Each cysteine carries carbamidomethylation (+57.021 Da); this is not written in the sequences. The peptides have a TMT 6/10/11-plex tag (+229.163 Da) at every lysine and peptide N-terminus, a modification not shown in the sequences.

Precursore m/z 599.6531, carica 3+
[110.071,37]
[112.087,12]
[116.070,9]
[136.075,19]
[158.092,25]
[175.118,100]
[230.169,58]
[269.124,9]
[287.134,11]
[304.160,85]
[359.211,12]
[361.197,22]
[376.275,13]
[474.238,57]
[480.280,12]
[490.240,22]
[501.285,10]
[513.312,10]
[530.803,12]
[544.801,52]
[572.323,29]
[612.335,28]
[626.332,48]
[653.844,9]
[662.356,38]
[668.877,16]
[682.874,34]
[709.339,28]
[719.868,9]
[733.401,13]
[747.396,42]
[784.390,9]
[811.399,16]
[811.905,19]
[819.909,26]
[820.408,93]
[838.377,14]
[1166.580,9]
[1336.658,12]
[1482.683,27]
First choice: EDQKEYLEER 99%
PTMs: only the fixed ones; Monoisotopic mass: 1795.9358 Da; Bonds covered: 8 of 9; Protein: Histidine kinase/HSP90-like ATPase domain-containing protein (CHLRE_09g386750v5, A8J1U1); Protein positions: 183-192; Protein's organism: Chlamydomonas reinhardtii; Observed mass: 1795.937 Da; Order not fixed by the main ion series: Q3-K4
Fragment matches: 112.087 imm. R-NH3, 136.075 imm. Y, 158.092 y1-NH3, 175.118 y1, 230.169 whole tag, 287.134 y2-NH3, 304.160 y2, 359.211 b1, 474.238 b2, 480.280 b4²⁺, 544.801 b5²⁺, 626.332 b6²⁺, 653.844 y8-NH3²⁺, 662.356 y8²⁺, 682.874 b7²⁺, 719.868 y9²⁺, 747.396 b8²⁺

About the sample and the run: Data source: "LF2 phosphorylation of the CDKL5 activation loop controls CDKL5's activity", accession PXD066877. The sample under study is from Chlamydomonas reinhardtii. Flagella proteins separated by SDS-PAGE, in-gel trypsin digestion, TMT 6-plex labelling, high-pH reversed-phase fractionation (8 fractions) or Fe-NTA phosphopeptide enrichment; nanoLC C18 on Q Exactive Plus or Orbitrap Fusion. The sample: method: TMT 6-plex, Q Exactive Plus. Proteins were cut into peptides with trypsin. MS2 fragmentation method: HCD.